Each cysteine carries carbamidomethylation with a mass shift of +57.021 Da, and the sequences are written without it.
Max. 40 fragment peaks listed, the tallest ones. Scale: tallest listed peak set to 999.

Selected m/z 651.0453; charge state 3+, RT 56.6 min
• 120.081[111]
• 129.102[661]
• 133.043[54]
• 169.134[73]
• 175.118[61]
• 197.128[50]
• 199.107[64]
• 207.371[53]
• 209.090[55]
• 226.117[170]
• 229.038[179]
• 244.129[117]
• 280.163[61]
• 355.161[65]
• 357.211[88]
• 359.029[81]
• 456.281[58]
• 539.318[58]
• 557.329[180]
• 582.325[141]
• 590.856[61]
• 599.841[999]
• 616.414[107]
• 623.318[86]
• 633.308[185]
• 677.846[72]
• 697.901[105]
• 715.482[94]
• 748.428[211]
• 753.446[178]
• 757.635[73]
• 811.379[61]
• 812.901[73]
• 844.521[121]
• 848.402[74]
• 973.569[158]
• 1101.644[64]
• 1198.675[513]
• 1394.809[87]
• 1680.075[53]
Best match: KDIVTPVPQEEVKTVIR
Assignment confidence: 0.99
Modified residues: none
Formula: C87H151N23O27
Calculated monoisotopic mass: 1950.1150 Da
Error: -0.5 ppm
Explained intensity: 62%
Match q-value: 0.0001
Protein match: Calcium-dependent secretion activator 1 (CADPS, Q9ULU8)
Residues: 823-839
Neutral mass: 1950.114 Da
Order not shown by the fragments: K1-D2, P6-V7, P8-Q9, K13-I16
Identified fragments: int(PV-CO) at 169.13, y(1) at 175.12, int(PV) at 197.13, int(TP) at 199.11, b(2)-H2O at 226.12, b(2) at 244.13, int(PQE) at 355.16, b(3) at 357.21, b(4) at 456.28, b(5)-H2O at 539.32, b(5) at 557.33, y(10)++ at 599.84, y(5) at 616.41, y(12)++ at 697.90, y(6) at 715.48, y(13)++ at 748.43, b(7) at 753.45, y(7) at 844.52, y(8) at 973.57, y(10) at 1198.68, y(12) at 1394.81

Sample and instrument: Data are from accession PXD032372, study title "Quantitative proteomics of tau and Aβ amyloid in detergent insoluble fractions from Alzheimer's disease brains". Species: Homo sapiens. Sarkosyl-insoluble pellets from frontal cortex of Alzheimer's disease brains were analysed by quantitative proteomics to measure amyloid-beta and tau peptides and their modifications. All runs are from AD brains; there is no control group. The sample: material: frontal cortex; clinical group: Alzheimer's disease. The digest was prepared with Lys-N. The instrument in this experiment was Orbitrap Eclipse; ions were fragmented by HCD.